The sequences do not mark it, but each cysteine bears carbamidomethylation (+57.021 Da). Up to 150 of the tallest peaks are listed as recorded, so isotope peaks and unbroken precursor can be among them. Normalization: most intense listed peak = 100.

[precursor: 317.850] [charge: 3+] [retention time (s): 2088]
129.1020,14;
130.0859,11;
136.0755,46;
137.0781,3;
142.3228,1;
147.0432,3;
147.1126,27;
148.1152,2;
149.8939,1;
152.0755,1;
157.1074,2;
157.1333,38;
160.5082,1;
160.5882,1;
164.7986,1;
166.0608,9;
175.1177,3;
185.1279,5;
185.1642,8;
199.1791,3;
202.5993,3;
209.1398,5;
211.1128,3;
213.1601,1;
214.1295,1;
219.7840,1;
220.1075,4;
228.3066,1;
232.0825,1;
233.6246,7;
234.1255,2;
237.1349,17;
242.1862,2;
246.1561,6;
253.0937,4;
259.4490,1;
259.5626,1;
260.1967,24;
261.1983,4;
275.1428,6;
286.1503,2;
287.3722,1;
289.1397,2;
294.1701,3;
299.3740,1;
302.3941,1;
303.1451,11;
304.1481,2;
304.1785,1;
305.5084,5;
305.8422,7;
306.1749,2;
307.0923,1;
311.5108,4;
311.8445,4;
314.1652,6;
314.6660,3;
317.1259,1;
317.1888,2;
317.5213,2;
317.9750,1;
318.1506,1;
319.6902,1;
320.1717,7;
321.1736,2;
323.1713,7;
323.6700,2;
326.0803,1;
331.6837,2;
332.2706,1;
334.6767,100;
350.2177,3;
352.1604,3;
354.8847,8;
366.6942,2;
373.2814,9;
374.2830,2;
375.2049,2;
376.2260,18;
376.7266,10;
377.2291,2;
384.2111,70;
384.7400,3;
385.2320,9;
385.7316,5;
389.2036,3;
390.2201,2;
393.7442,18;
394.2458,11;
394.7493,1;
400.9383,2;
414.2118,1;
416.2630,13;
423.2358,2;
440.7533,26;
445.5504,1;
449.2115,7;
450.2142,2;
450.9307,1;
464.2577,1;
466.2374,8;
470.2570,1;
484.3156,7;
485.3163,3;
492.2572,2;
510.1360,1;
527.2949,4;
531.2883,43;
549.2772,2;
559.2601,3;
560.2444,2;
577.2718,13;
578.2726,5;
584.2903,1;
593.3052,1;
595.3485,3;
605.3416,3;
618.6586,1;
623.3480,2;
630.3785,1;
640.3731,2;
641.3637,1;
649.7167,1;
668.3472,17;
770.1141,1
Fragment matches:
y6++ 334.6767
y7++ 384.2111
y5+ 531.2883
a2+ 157.1333
y8++ 440.7533
y6+ 668.3472
int(VH) 237.1349
y4+ 416.2630
int(LV-CO) 185.1642
y2+ 246.1561
int(VH-CO) 209.1398
b2+ 185.1279
precursor-H2O+++ 311.8445
int(HD) 253.0937
y1+ 175.1177
y8+++ 294.1701
int(VHD) 352.1604
int(LVH) 350.2177
y7-H2O++ 375.2049
y1-H2O+ 157.1074
b6+ 593.3052
int(LV) 213.1601
Possible sequences:
* ALVHDGLAR [0.99]
Modified residues: none
Chemical formula: C41H70N14O12
Intensity explained: 45%
Backbone bonds with an ion: 8 of 8
Observed mass: 950.528 Da

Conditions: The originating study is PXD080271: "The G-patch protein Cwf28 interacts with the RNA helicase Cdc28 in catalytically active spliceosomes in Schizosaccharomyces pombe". Species of origin: Schizosaccharomyces pombe. Sample details: strain: h- cwf28-TAP::KanMX4; genotype: Cwf28 C-terminally TAP-tagged; material: tandem affinity purification eluate from cells; treatment: bait: Cwf28-TAP; medium: YE + 5S, 32 °C; extract: tandem affinity purification, tryptic digest. For digestion, trypsin was used. Instrument: LTQ Orbitrap Elite, HCD.